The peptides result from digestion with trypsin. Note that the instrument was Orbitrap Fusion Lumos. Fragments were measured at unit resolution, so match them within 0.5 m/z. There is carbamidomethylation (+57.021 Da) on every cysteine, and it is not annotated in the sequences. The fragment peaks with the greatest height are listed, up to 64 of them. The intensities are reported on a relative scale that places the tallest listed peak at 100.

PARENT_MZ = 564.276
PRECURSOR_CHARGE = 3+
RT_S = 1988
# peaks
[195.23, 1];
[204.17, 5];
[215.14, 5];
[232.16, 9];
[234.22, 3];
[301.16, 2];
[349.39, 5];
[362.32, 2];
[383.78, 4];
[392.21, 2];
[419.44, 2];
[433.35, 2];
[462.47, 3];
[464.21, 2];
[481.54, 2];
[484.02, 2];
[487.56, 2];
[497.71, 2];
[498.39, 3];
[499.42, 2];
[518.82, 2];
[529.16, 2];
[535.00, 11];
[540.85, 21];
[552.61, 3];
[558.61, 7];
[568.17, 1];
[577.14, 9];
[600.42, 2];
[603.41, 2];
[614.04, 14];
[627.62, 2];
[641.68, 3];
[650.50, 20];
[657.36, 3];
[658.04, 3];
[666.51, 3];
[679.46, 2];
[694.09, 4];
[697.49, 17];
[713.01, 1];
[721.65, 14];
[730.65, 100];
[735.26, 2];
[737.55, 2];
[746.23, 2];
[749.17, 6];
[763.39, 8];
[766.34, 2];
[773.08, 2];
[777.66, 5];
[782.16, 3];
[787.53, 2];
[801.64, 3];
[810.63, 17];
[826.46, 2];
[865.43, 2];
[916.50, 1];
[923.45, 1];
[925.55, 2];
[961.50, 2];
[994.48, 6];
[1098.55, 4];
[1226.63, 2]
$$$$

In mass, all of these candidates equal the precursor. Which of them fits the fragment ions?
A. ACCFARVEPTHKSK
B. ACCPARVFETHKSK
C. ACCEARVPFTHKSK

Answer: A, ACCFARVEPTHKSK. Series b and y, matched ions: 23 for A, 12 for B and 11 for C.

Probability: 99%
Peaks accounted for:
m/z 204.17: a2
m/z 232.16: b2
m/z 234.22: y2
m/z 349.39: y6^2
m/z 362.32: y3
m/z 383.78: b6^2
m/z 487.56: y12^3
m/z 535.00: y13-18^3 or y13-17^3
m/z 540.85: y13^3
m/z 558.61: prec-18^3
m/z 577.14: y10^2
m/z 650.50: y11^2
m/z 679.46: y6-18
m/z 697.49: y6
m/z 721.65: y12-18^2
m/z 730.65: y12^2
m/z 810.63: y13^2
m/z 826.46: y7
m/z 865.43: b7
m/z 925.55: y8
m/z 994.48: b8